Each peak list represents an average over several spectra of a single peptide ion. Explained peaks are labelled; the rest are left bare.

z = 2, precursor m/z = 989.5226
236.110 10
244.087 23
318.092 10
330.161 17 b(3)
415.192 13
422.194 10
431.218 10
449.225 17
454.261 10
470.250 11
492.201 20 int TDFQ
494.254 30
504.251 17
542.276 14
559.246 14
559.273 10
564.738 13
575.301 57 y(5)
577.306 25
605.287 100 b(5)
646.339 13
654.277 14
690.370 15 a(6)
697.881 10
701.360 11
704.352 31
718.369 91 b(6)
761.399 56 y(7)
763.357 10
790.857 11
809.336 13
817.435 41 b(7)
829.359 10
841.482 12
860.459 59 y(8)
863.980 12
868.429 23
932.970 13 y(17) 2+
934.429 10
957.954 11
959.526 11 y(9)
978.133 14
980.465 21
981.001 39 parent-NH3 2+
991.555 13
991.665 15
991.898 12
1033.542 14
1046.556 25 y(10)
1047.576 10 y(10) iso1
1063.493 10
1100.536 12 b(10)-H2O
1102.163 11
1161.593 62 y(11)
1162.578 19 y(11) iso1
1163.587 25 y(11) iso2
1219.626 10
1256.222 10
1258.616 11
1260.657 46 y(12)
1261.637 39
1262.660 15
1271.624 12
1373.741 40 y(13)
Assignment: ITDFQIVDSVVSVGELEK
Estimated confidence: very high, 99%
Calculated monoisotopic mass: 1977.0306 Da; Intensity explained: 54%

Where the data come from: Organism(s): Zea mays. The experiment used CID for fragmentation.